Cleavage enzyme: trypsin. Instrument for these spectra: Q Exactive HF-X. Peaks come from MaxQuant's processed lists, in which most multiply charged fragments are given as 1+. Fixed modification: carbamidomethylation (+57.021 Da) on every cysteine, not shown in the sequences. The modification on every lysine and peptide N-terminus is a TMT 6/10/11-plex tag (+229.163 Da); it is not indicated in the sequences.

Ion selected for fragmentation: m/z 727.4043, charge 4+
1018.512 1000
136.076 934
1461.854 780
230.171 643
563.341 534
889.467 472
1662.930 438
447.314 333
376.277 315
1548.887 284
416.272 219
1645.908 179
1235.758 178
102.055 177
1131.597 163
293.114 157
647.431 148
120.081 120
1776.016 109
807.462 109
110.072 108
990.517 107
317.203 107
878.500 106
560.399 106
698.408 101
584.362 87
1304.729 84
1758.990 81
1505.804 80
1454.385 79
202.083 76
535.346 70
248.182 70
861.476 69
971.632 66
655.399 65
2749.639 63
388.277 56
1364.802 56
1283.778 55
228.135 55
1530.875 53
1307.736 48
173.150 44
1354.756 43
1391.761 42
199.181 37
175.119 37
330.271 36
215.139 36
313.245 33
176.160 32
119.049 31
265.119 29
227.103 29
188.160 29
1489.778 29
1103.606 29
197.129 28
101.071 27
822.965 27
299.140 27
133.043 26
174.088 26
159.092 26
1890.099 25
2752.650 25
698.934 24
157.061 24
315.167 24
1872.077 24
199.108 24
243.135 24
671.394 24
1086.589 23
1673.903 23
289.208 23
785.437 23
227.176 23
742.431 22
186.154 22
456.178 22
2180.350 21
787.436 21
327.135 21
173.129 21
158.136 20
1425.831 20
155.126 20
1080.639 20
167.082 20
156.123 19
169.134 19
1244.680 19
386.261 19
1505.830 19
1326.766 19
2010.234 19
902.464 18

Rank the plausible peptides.
SVFYYEILNSPEKACSLAK (prob. 0.99)

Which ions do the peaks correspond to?
y1 = 376.277 | y2 = 447.314 | y3 = 560.399 | y4 = 647.431 | y5 = 807.462 | y6 = 878.500 | y7 = 1235.758 | y8 = 1364.802 | y9 = 1461.854 | y10 = 1548.887 | y11 = 1662.930 | y12 = 1776.016 | b1 = 317.203 | b2 = 416.272 | b3 = 563.341 | b5 = 889.467 | b6 = 1018.512 | b7 = 1131.597 | b8 = 1244.680 | y6-NH3 = 861.476 | y10-H2O = 1530.875 | y11-NH3 = 1645.908 | y11-H2O 2+ = 822.965 | y12-NH3 = 1758.990 | y13-NH3 = 1872.077 | a1 = 289.208 | a2 = 388.277 | a3 = 535.346 | a6 = 990.517 | a7 = 1103.606 | int NS-CO = 174.088 | int PE-CO = 199.108 | int IL-CO = 199.181 | int NS = 202.083 | int EI-CO = 215.139 | int PE = 227.103 | int IL = 227.176 | int LN = 228.135 | int EI = 243.135 | int YE-CO = 265.119 | int YE = 293.114 | int YY-CO = 299.140 | int LNS = 315.167 | int YY = 327.135 | int YYE = 456.178 | int PEK = 584.362 | int PEKA = 655.399 | int SPEK = 671.394 | int PEKACS = 902.464 | imm E = 102.055 | imm F = 120.081 | imm C(cam) = 133.043 | imm Y = 136.076 | whole tag = 230.171

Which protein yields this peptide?
14-3-3 protein beta/alpha (YWHAB, P31946), residues 177 to 195 (other genes whose proteins hold it: 1).

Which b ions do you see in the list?
b1, b2, b3, b5, b6, b7 and b8.

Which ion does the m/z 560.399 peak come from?
For m/z 560.399, the assignment is y3: the last 3 residues (LAK), charge 1+.